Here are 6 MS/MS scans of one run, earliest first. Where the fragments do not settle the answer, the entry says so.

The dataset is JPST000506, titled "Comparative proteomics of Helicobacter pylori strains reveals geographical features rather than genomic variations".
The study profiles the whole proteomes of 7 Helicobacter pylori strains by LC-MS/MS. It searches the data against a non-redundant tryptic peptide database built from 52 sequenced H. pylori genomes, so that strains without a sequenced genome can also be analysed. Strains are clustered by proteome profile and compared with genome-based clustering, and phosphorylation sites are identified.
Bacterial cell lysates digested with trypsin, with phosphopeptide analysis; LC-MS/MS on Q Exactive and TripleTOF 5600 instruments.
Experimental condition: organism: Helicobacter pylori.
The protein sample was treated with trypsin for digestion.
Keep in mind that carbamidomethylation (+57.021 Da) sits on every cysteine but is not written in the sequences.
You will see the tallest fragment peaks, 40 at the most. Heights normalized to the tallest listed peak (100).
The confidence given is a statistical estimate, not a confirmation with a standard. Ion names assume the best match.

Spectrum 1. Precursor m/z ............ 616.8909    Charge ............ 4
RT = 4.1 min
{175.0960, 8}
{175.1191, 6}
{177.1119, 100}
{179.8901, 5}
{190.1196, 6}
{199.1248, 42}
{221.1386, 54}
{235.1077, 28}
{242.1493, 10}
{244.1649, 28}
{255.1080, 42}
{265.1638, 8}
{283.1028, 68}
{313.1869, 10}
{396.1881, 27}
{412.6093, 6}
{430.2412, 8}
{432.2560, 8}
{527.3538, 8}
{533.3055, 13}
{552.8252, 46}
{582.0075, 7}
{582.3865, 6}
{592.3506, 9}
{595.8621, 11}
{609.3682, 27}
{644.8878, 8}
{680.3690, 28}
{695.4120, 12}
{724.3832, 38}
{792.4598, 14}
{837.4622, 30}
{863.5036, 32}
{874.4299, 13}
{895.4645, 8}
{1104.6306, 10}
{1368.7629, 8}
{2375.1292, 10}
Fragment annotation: no assignments
First choice: no peptide assigned
Precursor neutral mass: 2463.534 Da

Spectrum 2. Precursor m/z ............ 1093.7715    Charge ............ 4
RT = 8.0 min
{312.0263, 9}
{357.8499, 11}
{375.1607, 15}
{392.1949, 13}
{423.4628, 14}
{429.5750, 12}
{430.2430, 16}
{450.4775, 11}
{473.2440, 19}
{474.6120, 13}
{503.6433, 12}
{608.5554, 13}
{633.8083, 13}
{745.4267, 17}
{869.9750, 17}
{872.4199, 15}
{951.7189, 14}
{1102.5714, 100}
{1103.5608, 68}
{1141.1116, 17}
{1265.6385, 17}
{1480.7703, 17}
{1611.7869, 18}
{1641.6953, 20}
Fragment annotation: no assignments
First choice: no peptide assigned
Precursor neutral mass: 4371.057 Da

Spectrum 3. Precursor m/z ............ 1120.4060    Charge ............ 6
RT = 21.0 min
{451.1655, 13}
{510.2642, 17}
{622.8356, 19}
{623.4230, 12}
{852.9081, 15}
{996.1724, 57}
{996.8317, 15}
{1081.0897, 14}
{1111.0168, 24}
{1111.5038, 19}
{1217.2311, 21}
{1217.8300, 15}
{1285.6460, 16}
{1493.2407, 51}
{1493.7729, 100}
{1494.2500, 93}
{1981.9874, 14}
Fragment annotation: no assignments
First choice: unassigned
Precursor neutral mass: 6716.392 Da

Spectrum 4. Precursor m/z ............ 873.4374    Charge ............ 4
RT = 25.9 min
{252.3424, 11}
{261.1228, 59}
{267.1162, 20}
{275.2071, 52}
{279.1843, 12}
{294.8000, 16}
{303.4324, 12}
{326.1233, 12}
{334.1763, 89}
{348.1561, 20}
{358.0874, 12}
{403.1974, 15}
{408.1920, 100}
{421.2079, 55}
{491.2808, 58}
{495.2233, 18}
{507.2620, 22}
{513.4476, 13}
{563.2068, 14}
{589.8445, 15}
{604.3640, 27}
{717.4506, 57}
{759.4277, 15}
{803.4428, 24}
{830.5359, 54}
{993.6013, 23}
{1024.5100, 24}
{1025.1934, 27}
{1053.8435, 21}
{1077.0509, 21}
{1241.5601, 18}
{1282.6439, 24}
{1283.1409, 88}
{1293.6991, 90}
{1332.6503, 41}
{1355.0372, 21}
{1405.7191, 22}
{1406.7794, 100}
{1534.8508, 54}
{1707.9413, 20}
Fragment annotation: no assignments
First choice: unassigned
Precursor neutral mass: 3489.720 Da

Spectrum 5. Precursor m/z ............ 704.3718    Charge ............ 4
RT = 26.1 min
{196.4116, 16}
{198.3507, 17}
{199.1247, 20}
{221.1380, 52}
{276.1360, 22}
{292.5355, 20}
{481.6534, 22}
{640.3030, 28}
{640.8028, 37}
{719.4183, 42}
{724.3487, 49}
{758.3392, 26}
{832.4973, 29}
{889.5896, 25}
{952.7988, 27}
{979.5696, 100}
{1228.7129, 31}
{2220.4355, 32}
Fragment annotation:
276.1360,int. FQ
640.3030,b11++
640.8028,b11++ 13C
719.4183,y6
724.3487,b13++
832.4973,y7
979.5696,y8
First choice: SPYKHTSYSLDPAIFQFLFNLGIR
Confidence: uncertain
Precursor neutral mass: 2813.458 Da

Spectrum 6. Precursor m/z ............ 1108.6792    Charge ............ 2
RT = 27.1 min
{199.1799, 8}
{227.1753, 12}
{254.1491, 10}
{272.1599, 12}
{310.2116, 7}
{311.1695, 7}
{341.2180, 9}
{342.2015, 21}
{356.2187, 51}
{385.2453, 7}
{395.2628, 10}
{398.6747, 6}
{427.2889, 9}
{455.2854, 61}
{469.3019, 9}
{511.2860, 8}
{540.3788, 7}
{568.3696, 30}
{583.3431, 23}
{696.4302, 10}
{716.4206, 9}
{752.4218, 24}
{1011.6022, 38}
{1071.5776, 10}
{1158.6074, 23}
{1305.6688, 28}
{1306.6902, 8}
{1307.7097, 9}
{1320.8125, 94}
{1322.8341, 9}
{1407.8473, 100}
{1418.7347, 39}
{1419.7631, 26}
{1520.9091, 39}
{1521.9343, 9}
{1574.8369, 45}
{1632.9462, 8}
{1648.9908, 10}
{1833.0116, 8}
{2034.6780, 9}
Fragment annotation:
199.1799,a2
227.1753,b2
310.2116,int. PIV
341.2180,int. VLQ
342.2015,int. IEV
356.2187,b3
395.2628,int. VPVV
427.2889,a4
455.2854,b4
540.3788,a5
568.3696,b5
696.4302,b6
716.4206,y6
1011.6022,y9
1320.8125,y12
1407.8473,y13
1520.9091,y14
1648.9908,y15
First choice: IIEVLQISPIVPVVVIEDIK
Confidence: probable
Modified residues: none | Mass error: -0.2 ppm | Bonds covered: 9 of 19 | Precursor neutral mass: 2215.344 Da
Probable second peptide in the scan: ASLIGSIGVIFSGANVENLLNK (2+), giving b3 272.1599, b4 385.2453, y10 1071.5776, y11 1158.6074